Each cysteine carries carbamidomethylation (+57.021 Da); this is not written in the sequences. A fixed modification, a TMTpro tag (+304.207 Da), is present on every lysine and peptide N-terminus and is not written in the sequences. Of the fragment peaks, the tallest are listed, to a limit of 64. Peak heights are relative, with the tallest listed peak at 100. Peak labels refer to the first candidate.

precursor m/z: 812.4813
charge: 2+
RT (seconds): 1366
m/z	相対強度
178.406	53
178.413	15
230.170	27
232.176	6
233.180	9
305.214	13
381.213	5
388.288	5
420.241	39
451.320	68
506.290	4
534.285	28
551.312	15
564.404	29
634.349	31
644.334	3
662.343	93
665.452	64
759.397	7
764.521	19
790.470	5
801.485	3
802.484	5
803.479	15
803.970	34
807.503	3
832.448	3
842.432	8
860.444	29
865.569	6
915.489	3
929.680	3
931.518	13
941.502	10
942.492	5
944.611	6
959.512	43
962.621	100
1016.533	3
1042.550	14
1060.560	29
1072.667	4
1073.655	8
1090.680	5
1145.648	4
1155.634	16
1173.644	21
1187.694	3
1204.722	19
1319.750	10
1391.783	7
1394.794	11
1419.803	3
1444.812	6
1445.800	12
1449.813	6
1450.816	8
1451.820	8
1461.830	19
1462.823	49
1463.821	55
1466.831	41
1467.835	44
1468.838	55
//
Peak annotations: 305.21 -> tag ion; 420.24 -> b_1; 451.32 -> y_1; 506.29 -> a_2; 534.29 -> b_2; 564.40 -> y_2; 634.35 -> a_3; 644.33 -> b_3-18; 662.34 -> b_3; 665.45 -> y_3; 759.40 -> b_4; 764.52 -> y_4; 803.48 -> precursor-18(2+); 803.97 -> precursor-17(2+); 832.45 -> a_5; 842.43 -> b_5-18; 860.44 -> b_5; 865.57 -> y_5; 931.52 -> a_6; 941.50 -> b_6-18; 942.49 -> b_6-17; 944.61 -> y_6-18; 959.51 -> b_6; 962.62 -> y_6; 1042.55 -> b_7-18; 1060.56 -> b_7; 1072.67 -> y_7-18; 1073.66 -> y_7-17; 1090.68 -> y_7; 1145.65 -> a_8; 1155.63 -> b_8-18; 1173.64 -> b_8; 1187.69 -> y_8-17; 1204.72 -> y_8
Best match: DNQPTVTIK
Conf.: 99%
Precursor mass error: -0.5 ppm
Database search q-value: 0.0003
Protein: Endoplasmic reticulum chaperone BiP (HSPA5, P11021)
Position in protein: 456-464
Species: Homo sapiens
Observed mass: 1622.948 Da
Order not shown by the fragments: none

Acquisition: Derived from Homo sapiens. Proteolytic enzyme: trypsin. Tandem mass spectra were obtained on Orbitrap Fusion Lumos by means of HCD fragmentation.